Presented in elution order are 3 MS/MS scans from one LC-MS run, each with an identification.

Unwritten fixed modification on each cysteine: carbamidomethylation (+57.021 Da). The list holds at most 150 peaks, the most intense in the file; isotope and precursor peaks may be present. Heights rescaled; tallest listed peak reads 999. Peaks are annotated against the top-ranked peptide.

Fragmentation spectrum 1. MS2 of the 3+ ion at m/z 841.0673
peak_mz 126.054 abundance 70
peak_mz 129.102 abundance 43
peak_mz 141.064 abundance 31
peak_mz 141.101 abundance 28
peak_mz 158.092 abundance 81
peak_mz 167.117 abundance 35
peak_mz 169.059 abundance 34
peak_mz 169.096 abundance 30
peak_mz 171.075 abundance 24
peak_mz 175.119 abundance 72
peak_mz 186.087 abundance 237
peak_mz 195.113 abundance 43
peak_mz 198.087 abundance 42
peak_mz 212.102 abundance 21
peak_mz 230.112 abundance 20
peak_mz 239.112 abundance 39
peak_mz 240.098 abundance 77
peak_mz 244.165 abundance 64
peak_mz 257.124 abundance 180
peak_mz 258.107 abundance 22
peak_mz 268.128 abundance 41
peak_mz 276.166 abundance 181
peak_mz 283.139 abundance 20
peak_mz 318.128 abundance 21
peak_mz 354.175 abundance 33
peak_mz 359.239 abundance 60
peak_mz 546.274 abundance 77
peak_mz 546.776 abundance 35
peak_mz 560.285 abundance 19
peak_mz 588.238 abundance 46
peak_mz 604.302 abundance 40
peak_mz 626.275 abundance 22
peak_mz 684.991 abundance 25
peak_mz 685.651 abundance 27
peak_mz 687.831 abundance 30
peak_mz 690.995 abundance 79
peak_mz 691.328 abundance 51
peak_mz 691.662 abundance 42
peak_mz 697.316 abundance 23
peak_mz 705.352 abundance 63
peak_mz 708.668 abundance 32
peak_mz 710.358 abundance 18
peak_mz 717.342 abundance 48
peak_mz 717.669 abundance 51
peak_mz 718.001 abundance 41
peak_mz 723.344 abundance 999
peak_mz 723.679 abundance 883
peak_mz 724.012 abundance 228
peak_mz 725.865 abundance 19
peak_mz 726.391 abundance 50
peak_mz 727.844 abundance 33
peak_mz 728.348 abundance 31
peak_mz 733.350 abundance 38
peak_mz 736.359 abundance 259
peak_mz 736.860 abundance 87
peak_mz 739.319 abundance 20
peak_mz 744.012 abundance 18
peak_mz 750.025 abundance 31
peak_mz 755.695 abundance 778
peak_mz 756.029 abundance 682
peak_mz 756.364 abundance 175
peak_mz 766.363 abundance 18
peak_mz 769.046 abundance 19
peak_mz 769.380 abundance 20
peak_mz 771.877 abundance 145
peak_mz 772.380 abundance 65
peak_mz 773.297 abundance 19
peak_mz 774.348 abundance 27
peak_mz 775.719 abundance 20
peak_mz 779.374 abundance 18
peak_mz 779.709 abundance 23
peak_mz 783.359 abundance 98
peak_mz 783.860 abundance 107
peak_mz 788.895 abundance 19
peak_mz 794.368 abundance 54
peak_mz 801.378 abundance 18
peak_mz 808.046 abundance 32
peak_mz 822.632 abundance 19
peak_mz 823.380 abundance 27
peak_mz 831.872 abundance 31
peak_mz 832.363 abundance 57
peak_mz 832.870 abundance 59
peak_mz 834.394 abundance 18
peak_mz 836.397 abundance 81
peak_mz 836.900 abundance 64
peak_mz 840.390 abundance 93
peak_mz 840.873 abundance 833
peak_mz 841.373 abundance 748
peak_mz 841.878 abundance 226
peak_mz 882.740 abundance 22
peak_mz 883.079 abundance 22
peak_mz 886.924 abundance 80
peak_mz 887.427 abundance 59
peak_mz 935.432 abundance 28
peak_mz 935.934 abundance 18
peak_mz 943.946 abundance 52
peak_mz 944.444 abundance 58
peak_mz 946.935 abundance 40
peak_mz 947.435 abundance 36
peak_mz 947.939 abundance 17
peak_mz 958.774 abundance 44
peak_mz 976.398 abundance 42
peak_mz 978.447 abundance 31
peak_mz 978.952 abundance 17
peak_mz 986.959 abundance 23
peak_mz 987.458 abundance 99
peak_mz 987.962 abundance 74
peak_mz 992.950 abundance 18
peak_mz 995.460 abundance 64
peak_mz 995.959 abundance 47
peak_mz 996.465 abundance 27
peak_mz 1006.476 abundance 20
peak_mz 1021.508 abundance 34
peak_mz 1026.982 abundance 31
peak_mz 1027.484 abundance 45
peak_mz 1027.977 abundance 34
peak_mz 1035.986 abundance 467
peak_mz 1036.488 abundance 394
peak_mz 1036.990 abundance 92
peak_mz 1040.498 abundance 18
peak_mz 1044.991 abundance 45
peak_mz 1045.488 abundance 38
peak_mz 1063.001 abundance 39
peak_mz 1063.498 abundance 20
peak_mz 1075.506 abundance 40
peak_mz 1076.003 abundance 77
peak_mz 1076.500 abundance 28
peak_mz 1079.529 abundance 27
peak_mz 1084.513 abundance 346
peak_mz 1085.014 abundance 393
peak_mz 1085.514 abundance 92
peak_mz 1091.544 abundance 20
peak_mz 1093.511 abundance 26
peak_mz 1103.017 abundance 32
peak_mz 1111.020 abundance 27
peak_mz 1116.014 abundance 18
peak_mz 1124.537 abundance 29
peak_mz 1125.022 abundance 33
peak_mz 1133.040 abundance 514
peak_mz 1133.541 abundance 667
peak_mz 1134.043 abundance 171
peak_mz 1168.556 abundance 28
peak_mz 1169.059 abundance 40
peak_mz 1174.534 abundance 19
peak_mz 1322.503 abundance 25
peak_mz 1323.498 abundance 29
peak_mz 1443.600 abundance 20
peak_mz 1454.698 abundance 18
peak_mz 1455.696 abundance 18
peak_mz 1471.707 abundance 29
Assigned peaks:
- y(1), 175.119
- y(2), 276.166
- y(6), 604.302
- y(7), 733.350
- y(8), 834.394
- y(10), 1091.544
- y(10)(2+), 546.274
- y(13)(2+), 687.831
- y(14), 1471.707
- y(14)(2+), 736.359
- y(15)(2+), 771.877
- y(16)(2+), 836.397
- y(17)(2+), 886.924
- y(18)(2+), 943.946
- y(19)(2+), 987.458
- y(20)(2+), 1035.986
- y(21)(2+), 1084.513
- y(22)(2+), 1133.040
- y(22)(3+), 755.695
- y(23)(2+), 1168.556
- y(23)(3+), 779.374
- b(2), 186.087
- b(3), 257.124
- b(4), 354.175
- y(4)-NH3(2+), 230.112
- y(14)-NH3(2+), 727.844
- y(18)-NH3(2+), 935.432
- y(19)-H2O(2+), 978.447
- y(20)-H2O(2+), 1026.982
- y(21)-H2O(2+), 1075.506
- y(21)-NH3(2+), 1076.003
- b(2)-NH3, 169.059
- b(3)-H2O, 239.112
- b(3)-NH3, 240.098
- a(2), 158.092
- internal AP-CO, 141.101
- internal PP-CO, 167.117
- internal AP, 169.096
- internal PP, 195.113
- internal EAG, 258.107
- internal PPSNTE, 626.275
- y(10)(2+) isotope, 546.776
- y(14)-NH3(2+) isotope, 728.348
- y(14)(2+) isotope, 736.860
- y(22)(3+) isotope, 756.029
- y(22)(3+) 2nd isotope, 756.364
- y(15)(2+) isotope, 772.380
- y(23)(3+) isotope, 779.709
- y(16)(2+) isotope, 836.900
- y(17)(2+) isotope, 887.427
- y(18)-NH3(2+) isotope, 935.934
- y(18)(2+) isotope, 944.444
- y(19)-H2O(2+) isotope, 978.952
- y(19)(2+) isotope, 987.962
- y(20)-H2O(2+) isotope, 1027.484
- y(20)-H2O(2+) 2nd isotope, 1027.977
- y(20)(2+) isotope, 1036.488
- y(20)(2+) 2nd isotope, 1036.990
- y(21)-NH3(2+) isotope, 1076.500
- y(21)(2+) isotope, 1085.014
- y(21)(2+) 2nd isotope, 1085.514
- y(22)(2+) isotope, 1133.541
- y(22)(2+) 2nd isotope, 1134.043
- y(23)(2+) isotope, 1169.059
Possible peptides:
#1 NAAPPPSNTEAPPGETRTEAGAETR [very strong, 99%]
PTMs: none
Calculated monoisotopic mass: 2520.1841 Da
Error: -1.6 ppm
Protein match: ATP-dependent RNA helicase DDX24 (DDX24, Q9GZR7)
Observed mass: 2520.180 Da

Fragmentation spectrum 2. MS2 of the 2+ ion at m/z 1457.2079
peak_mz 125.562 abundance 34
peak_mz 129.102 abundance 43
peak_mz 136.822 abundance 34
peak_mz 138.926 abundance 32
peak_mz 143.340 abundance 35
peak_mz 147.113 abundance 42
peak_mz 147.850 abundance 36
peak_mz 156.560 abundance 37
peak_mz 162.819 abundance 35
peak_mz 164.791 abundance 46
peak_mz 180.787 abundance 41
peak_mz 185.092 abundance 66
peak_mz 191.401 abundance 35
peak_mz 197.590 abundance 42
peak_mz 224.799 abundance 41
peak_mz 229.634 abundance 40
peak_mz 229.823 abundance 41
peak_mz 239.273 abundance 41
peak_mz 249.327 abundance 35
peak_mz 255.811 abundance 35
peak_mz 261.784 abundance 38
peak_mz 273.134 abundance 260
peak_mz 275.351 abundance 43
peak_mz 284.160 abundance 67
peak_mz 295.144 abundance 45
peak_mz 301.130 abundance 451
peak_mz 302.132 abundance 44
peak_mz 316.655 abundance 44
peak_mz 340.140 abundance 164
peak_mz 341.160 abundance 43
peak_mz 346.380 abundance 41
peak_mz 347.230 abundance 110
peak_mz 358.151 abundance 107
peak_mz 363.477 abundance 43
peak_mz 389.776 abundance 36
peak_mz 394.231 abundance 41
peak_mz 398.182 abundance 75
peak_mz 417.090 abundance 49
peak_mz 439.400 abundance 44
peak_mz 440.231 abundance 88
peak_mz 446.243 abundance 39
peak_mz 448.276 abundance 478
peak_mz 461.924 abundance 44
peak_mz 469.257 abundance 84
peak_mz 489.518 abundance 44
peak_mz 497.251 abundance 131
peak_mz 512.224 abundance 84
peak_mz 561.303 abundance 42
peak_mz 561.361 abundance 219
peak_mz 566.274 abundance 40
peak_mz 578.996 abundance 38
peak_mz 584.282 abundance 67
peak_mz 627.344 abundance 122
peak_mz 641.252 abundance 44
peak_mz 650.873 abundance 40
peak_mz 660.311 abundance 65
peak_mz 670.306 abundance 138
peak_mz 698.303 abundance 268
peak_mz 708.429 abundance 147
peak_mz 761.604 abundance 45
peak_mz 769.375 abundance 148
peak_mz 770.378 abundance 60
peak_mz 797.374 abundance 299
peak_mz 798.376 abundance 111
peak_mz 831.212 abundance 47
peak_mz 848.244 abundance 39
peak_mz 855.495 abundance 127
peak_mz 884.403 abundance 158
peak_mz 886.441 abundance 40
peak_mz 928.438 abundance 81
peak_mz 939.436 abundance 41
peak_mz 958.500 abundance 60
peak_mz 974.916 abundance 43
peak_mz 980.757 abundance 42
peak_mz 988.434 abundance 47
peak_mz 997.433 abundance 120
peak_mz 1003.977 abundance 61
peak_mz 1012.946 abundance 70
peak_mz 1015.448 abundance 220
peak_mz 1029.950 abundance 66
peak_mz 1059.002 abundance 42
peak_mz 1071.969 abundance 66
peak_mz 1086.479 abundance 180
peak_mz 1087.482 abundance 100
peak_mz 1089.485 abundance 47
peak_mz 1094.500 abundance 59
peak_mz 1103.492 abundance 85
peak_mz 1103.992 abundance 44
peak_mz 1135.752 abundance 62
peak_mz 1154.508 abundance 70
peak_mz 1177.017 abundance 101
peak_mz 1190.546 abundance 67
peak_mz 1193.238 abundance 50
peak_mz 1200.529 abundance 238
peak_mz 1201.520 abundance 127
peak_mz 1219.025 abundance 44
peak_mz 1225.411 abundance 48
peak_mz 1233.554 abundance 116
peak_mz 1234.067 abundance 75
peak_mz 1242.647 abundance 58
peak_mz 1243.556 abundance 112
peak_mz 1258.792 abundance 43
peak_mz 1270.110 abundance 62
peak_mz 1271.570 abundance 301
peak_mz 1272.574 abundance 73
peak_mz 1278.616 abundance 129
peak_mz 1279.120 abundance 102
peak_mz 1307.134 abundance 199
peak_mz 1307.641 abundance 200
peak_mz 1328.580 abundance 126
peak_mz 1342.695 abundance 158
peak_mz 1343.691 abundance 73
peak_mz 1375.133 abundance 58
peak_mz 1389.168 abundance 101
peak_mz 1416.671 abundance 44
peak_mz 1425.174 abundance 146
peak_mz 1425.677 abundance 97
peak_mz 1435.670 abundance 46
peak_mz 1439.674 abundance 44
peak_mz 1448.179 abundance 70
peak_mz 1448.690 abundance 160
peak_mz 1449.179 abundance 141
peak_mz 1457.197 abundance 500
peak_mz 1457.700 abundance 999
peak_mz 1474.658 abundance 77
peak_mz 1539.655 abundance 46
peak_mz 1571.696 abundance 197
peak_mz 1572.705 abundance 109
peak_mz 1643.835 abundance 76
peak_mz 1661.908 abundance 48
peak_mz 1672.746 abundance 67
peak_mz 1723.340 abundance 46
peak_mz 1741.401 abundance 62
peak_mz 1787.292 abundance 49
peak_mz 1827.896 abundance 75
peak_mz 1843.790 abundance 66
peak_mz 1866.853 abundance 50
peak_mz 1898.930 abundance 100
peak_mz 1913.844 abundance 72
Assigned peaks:
- y(1), 147.113
- y(3), 347.230
- y(4), 448.276
- y(5), 561.361
- y(6), 708.429
- y(7), 855.495
- y(12), 1342.695
- y(17), 1827.896
- y(18), 1898.930
- y(20)(2+), 1059.002
- y(24)(2+), 1278.616
- y(25)(2+), 1307.134
- b(2), 301.130
- b(3), 358.151
- b(5), 512.224
- b(6), 698.303
- b(7), 797.374
- b(8), 884.403
- b(9), 1015.448
- b(10), 1086.479
- b(11), 1200.529
- b(12), 1271.570
- b(13), 1328.580
- b(15), 1571.696
- b(16), 1672.746
- b(18), 1843.790
- b(20)(2+), 1029.950
- b(21)(2+), 1103.492
- b(22)(2+), 1177.017
- b(23)(2+), 1233.554
- y(1)-H2O, 129.102
- y(24)-NH3(2+), 1270.110
- b(3)-H2O, 340.140
- b(9)-H2O, 997.433
- b(14)-NH3, 1439.674
- b(19)-NH3, 1913.844
- b(21)-H2O(2+), 1094.500
- b(26)-H2O(2+), 1375.133
- a(2), 273.134
- a(6), 670.306
- a(7), 769.375
- a(12), 1243.556
- parent-H2O(2+), 1448.179
- parent-NH3(2+), 1448.690
- parent(2+), 1457.197
- internal FF, 295.144
- internal PGW, 341.160
- internal GPGW, 398.182
- internal PGWV, 440.231
- b(2) isotope, 302.132
- a(7) isotope, 770.378
- b(7) isotope, 798.376
- b(10) isotope, 1087.482
- b(21)(2+) isotope, 1103.992
- b(12) isotope, 1272.574
- y(24)(2+) isotope, 1279.120
- y(25)(2+) isotope, 1307.641
- y(12) isotope, 1343.691
- parent(2+) isotope, 1457.700
- b(15) isotope, 1572.705
Possible peptides:
#1 HYGPGWVSMANAGKDTNGSQFFITTVK [very strong, 99%]
PTMs: none
Calculated monoisotopic mass: 2912.3916 Da
Error: +3.3 ppm
Protein match: Peptidyl-prolyl cis-trans isomerase B (PPIB, P23284)
Observed mass: 2912.401 Da

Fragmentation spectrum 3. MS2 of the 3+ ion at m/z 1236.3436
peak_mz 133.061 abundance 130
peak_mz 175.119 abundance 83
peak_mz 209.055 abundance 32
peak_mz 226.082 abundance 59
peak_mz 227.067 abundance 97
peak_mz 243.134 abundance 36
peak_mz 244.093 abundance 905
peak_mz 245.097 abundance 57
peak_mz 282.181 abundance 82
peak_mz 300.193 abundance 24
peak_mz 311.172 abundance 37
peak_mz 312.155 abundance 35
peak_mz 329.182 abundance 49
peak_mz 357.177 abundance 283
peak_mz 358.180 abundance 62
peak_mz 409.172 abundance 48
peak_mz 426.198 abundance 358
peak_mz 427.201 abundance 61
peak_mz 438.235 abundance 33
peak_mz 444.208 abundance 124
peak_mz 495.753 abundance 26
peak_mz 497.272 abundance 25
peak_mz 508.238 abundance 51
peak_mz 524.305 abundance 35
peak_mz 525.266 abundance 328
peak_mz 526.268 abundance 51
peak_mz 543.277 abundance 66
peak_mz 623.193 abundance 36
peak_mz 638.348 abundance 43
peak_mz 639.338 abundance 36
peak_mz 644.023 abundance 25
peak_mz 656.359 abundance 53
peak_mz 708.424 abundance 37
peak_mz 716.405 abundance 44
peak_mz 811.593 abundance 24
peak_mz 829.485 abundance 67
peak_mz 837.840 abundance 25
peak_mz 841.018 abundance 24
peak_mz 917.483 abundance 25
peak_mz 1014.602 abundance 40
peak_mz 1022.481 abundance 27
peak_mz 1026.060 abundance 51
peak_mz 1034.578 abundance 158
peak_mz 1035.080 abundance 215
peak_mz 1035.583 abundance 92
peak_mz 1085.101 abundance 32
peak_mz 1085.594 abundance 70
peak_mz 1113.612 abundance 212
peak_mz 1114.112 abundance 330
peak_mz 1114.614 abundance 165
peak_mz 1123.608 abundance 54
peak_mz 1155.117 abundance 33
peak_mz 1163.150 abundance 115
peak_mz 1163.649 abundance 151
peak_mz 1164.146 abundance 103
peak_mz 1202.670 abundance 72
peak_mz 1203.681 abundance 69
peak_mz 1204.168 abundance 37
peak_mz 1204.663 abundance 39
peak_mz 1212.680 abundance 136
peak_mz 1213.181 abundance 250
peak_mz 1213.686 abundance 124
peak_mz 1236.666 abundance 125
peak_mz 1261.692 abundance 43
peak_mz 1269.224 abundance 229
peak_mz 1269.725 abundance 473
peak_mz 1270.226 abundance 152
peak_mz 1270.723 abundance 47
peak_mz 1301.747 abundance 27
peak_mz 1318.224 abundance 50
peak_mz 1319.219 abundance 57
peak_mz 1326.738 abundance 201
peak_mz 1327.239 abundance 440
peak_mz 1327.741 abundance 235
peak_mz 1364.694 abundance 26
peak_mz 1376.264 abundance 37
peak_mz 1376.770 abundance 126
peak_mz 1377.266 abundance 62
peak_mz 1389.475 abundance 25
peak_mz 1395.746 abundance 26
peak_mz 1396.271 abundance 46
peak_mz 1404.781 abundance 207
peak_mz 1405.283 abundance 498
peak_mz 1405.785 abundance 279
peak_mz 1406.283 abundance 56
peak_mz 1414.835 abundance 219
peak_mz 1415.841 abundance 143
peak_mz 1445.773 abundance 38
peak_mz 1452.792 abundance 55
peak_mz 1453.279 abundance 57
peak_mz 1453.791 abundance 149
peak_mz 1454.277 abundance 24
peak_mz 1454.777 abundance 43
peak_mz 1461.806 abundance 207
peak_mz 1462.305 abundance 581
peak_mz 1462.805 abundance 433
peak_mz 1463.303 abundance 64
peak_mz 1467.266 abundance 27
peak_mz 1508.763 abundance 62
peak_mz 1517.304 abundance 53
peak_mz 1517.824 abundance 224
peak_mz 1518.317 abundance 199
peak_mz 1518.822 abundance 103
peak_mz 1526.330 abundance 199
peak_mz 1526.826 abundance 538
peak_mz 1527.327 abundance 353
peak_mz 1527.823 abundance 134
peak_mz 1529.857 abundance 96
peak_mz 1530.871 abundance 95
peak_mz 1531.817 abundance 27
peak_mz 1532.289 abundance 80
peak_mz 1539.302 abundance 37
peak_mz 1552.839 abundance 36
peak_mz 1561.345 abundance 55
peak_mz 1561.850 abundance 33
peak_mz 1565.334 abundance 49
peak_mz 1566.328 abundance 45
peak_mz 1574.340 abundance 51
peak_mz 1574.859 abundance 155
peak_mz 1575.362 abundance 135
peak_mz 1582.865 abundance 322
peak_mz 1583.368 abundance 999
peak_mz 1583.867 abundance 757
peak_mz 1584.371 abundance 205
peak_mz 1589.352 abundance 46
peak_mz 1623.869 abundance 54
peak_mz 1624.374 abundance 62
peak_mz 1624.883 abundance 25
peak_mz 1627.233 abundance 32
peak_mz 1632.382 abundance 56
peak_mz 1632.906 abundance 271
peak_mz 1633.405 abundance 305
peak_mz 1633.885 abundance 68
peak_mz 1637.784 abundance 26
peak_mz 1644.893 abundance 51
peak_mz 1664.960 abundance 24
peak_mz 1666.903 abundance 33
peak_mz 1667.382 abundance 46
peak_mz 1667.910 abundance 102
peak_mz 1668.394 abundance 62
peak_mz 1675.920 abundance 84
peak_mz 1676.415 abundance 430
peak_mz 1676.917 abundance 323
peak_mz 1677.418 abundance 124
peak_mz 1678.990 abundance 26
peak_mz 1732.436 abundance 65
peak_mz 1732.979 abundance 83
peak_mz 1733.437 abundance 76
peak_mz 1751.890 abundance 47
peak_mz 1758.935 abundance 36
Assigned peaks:
- y(1), 175.119
- y(6), 716.405
- y(7), 829.485
- y(9), 1014.602
- y(11), 1202.670
- y(12), 1301.747
- y(13), 1414.835
- y(14), 1529.857
- y(15), 1644.893
- y(19)(2+), 1034.578
- y(20)(2+), 1085.101
- y(21)(2+), 1113.612
- y(22)(2+), 1163.150
- y(23)(2+), 1212.680
- y(24)(2+), 1269.224
- y(25)(2+), 1326.738
- y(26)(2+), 1376.264
- y(27)(2+), 1404.781
- y(28)(2+), 1461.806
- y(29)(2+), 1526.330
- y(30)(2+), 1582.865
- y(31)(2+), 1632.382
- y(32)(2+), 1675.920
- y(33)(2+), 1732.436
- b(2), 244.093
- b(3), 357.177
- b(4), 444.208
- b(5), 543.277
- b(6), 656.359
- y(19)-NH3(2+), 1026.060
- y(25)-NH3(2+), 1318.224
- y(27)-NH3(2+), 1396.271
- y(28)-H2O(2+), 1452.792
- y(29)-H2O(2+), 1517.304
- y(29)-NH3(2+), 1517.824
- y(30)-NH3(2+), 1574.340
- y(31)-NH3(2+), 1623.869
- y(32)-H2O(2+), 1666.903
- y(32)-NH3(2+), 1667.382
- b(2)-H2O, 226.082
- b(2)-NH3, 227.067
- b(4)-H2O, 426.198
- b(5)-H2O, 525.266
- b(6)-H2O, 638.348
- b(6)-NH3, 639.338
- b(13)-H2O, 1364.694
- a(3), 329.182
- internal LE, 243.134
- internal LSV-H2O, 282.181
- internal LSV, 300.193
- b(2) isotope, 245.097
- b(3) isotope, 358.180
- b(4)-H2O isotope, 427.201
- b(5)-H2O isotope, 526.268
- y(19)(2+) isotope, 1035.080
- y(19)(2+) 2nd isotope, 1035.583
- y(20)(2+) isotope, 1085.594
- y(21)(2+) isotope, 1114.112
- y(21)(2+) 2nd isotope, 1114.614
- y(22)(2+) isotope, 1163.649
- y(22)(2+) 2nd isotope, 1164.146
- y(11) isotope, 1203.681
- y(23)(2+) isotope, 1213.181
- y(23)(2+) 2nd isotope, 1213.686
- y(24)(2+) isotope, 1269.725
- y(24)(2+) 2nd isotope, 1270.226
- y(24)(2+) 3rd isotope, 1270.723
- y(25)(2+) isotope, 1327.239
- y(25)(2+) 2nd isotope, 1327.741
- y(27)(2+) isotope, 1405.283
- y(27)(2+) 2nd isotope, 1405.785
- y(27)(2+) 3rd isotope, 1406.283
- y(13) isotope, 1415.841
- y(28)(2+) isotope, 1462.305
- y(28)(2+) 2nd isotope, 1462.805
- y(28)(2+) 3rd isotope, 1463.303
- y(29)-NH3(2+) isotope, 1518.317
- y(29)-NH3(2+) 2nd isotope, 1518.822
- y(29)(2+) isotope, 1526.826
- y(29)(2+) 2nd isotope, 1527.327
- y(29)(2+) 3rd isotope, 1527.823
- y(14) isotope, 1530.871
- y(30)(2+) isotope, 1583.368
- y(30)(2+) 2nd isotope, 1583.867
- y(30)(2+) 3rd isotope, 1584.371
- y(31)-NH3(2+) isotope, 1624.374
- y(31)-NH3(2+) 2nd isotope, 1624.883
Possible peptides:
#1 DQLSVLENGVDIVVGTPGRLDDLVSTGKLNLSQVR [very strong, 99%]
PTMs: none
Calculated monoisotopic mass: 3705.9901 Da
Error: +5.1 ppm
Protein match: ATP-dependent RNA helicase DDX1 (DDX1, Q92499)
Observed mass: 3706.009 Da

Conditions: The sample derives from Homo sapiens. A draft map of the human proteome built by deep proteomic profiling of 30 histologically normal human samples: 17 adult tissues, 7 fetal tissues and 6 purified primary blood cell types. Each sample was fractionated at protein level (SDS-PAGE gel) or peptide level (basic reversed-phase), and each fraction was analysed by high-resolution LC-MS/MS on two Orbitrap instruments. Sample conditions: clinical group: histologically normal; time: fetal; material: testis; extract: basic reversed-phase peptide fractionation; method: basic reversed-phase fractionation, LTQ Orbitrap Elite; fraction: 01. Cleavage enzyme: trypsin. These are HCD spectra.